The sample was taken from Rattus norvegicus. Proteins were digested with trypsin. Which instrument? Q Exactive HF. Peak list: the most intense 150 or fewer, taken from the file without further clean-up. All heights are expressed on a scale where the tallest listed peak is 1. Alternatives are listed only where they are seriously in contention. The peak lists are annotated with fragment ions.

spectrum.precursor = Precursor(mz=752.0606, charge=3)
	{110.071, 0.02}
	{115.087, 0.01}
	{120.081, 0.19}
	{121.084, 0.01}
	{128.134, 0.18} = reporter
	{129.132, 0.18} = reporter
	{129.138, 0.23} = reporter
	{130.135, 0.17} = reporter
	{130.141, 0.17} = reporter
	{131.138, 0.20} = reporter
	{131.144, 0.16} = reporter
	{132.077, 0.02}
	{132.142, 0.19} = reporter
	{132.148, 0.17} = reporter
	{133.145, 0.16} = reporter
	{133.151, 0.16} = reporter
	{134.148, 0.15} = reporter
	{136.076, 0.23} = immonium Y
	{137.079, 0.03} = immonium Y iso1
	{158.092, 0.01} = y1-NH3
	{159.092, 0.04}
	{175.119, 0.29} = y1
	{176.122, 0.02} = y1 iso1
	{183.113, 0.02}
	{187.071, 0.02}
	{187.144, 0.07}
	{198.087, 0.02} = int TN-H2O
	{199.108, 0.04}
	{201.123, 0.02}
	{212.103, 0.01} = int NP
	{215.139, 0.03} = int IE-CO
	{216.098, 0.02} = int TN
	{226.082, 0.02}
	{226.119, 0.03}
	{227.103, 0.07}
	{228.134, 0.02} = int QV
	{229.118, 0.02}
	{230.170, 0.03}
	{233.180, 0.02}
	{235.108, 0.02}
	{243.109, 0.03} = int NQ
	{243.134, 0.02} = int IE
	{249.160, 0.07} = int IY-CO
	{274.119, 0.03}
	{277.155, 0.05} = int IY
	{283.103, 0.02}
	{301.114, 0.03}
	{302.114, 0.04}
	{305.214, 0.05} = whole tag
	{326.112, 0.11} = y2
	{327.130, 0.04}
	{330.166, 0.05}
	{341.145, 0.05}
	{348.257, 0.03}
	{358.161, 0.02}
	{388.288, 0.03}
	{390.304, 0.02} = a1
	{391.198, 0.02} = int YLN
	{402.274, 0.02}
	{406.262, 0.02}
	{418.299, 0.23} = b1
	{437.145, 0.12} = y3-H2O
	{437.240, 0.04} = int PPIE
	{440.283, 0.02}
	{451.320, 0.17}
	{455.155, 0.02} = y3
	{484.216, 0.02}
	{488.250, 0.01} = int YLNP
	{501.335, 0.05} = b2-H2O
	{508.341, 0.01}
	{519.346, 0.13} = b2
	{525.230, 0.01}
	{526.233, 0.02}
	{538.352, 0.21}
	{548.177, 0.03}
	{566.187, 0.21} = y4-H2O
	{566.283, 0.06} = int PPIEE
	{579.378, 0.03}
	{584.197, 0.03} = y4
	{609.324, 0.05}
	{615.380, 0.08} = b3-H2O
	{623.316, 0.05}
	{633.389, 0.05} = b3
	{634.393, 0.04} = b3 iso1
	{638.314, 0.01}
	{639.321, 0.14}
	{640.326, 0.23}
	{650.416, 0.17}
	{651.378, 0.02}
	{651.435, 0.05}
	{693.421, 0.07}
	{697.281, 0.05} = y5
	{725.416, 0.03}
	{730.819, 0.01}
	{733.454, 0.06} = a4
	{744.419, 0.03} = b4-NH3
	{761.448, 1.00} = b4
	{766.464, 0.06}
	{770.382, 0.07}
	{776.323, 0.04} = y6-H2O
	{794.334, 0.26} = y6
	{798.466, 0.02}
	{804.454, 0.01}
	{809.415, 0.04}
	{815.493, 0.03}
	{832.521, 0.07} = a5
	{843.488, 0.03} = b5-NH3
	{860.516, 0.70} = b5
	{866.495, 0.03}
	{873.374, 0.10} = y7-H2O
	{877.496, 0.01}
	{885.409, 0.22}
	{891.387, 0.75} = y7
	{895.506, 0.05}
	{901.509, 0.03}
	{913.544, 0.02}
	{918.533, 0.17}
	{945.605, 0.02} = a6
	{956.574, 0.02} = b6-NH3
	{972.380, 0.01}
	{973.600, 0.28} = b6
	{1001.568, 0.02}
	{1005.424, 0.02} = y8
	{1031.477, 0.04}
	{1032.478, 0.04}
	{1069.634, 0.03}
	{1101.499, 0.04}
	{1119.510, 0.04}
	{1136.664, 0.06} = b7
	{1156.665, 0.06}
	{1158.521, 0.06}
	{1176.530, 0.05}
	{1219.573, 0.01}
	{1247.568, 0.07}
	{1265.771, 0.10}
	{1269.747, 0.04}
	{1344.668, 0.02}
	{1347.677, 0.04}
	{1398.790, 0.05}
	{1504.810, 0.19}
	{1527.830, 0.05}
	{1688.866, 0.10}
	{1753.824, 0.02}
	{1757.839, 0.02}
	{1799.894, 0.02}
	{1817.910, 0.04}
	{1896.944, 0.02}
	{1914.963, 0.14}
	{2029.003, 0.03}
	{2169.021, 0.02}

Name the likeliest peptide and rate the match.
  [TMTpro]-ITNQVIYLNPPIEEC[Trioxidation]R | 0.90

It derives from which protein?
Cytoplasmic dynein 1 heavy chain 1 (Dync1h1, P38650), residues 962 to 977 (not unique: other genes encoding it, 1).